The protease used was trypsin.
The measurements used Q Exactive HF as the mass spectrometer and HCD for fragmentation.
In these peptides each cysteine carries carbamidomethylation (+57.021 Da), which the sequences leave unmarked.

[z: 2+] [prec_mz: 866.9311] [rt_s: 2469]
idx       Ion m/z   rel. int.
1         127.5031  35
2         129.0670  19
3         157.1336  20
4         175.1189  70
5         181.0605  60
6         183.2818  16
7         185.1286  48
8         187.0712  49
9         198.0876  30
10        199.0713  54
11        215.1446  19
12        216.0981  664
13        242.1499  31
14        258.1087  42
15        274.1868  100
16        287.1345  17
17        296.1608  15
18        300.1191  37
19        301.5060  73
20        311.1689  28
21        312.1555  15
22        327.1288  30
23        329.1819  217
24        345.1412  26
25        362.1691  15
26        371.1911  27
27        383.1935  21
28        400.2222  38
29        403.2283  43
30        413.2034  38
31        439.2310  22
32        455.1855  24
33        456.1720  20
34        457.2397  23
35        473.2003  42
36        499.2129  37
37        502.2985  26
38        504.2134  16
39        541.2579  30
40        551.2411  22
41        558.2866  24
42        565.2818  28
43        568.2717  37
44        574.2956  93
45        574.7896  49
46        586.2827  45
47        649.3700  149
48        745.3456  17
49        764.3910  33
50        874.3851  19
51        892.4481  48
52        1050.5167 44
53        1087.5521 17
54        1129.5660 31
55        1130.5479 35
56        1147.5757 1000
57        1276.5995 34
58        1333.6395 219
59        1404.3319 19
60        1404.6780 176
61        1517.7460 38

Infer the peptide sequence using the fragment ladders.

Taking the precursor at m/z 866.9311 with its charge of 2+, we get a neutral mass of 1731.848 Da.

Starting from water plus a proton (19.018), the y series reads from the C-terminus:
y1 175.1189: +156.1011 = R
y2 274.1868: +99.0679 = V
y3 403.2283: +129.0415 = E
y4 502.2985: +99.0702 = V
y5 649.3700: +147.0715 = F
y6 764.3910: +115.0210 = D
y7 892.4481: +128.0571 = Q
y9 1050.5167: +158.0686 = a gap consistent with A + S, or G + T
y10 1147.5757: +97.0590 = P
y11 1276.5995: +129.0238 = E
y12 1333.6395: +57.0400 = G
y13 1404.6780: +71.0385 = A
y14 1517.7460: +113.0680 = L/I
Subtract the last y ion from the whole peptide (MH+): 215.11 = a gap consistent with K + S, or N + T, or Q + S

b series, N-terminal residue first, counted from a proton (1.007):
b2 216.0981: +215.0908 = a gap consistent with N + T, or Q + S
b3 329.1819: +113.0838 = L/I
b4 400.2222: +71.0403 = A
b5 457.2397: +57.0175 = G
b6 586.2827: +129.0430 = E

These singly charged ions give only part of the sequence: [215.0908 Da]LAGEP[158.0686 Da]QDFVEVR. Any L could be I.

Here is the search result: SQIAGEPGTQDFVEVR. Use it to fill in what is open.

215.0908: SQ, 215.091 by calculation
158.0686: GT, 158.069 by calculation
Its calculated mass is 1731.843 Da, and the precursor gives 1731.848.

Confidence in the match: almost certain, 99%
Peaks accounted for: 129.07 -> internal AG | 157.13 -> internal IA-CO | 175.12 -> y1 | 185.13 -> internal IA | 187.07 -> internal GE | 198.09 -> b2-H2O | 199.07 -> b2-NH3 | 216.10 -> b2 | 242.15 -> internal QI | 258.11 -> internal AGE | 274.19 -> y2 | 287.13 -> internal GTQ | 311.17 -> b3-H2O | 312.16 -> b3-NH3 | 327.13 -> internal TQD-H2O | 329.18 -> b3 | 345.14 -> internal TQD | 362.17 -> internal DFV | 371.19 -> internal IAGE | 383.19 -> b4-NH3 | 400.22 -> b4 | 403.23 -> y3 | 439.23 -> b5-H2O | 457.24 -> b5 | 499.21 -> internal PGTQD | 502.30 -> y4 | 558.29 -> a6 | 565.28 -> y10-H2O^2 | 568.27 -> b6-H2O | 574.30 -> y10^2 | 586.28 -> b6 | 649.37 -> y5 | 764.39 -> y6 | 892.45 -> y7 | 1050.52 -> y9 | 1129.57 -> y10-H2O | 1130.55 -> y10-NH3 | 1147.58 -> y10 | 1276.60 -> y11 | 1333.64 -> y12 | 1404.68 -> y13 | 1517.75 -> y14